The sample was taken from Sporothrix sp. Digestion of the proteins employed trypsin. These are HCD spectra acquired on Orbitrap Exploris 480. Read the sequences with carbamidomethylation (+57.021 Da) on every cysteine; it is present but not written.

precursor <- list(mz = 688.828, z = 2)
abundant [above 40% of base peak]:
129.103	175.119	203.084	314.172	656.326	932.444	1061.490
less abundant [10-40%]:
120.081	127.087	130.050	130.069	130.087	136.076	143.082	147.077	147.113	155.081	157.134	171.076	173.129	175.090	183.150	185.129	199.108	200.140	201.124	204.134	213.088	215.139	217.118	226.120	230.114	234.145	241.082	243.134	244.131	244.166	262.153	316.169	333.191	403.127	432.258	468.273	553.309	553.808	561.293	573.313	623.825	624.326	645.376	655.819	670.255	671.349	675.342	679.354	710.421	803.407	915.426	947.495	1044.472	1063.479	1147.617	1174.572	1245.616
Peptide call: MALEEQNEVASR
Reliability: 0.99
Alternatives: none close
PTMs: none | Calculated monoisotopic mass: 1375.6402 Da | Share of listed intensity explained: 37% | Backbone bonds with an ion: 11 of 11 | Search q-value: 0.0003 | Observed mass: 1375.641 Da | Residues whose order the peaks leave open: none
Interpreted peaks:
314.172 → int(ALE)
1061.490 → y(9)
203.084 → b(2)
932.444 → y(8)
175.119 → y(1)
175.090 → a(2)
803.407 → y(7)
1174.572 → y(10)
316.169 → b(3)
333.191 → y(3)
675.342 → y(6)
262.153 → y(2)
1044.472 → b(9)
432.258 → y(4)
915.426 → y(8)-NH3
561.293 → y(5)
1245.616 → y(11)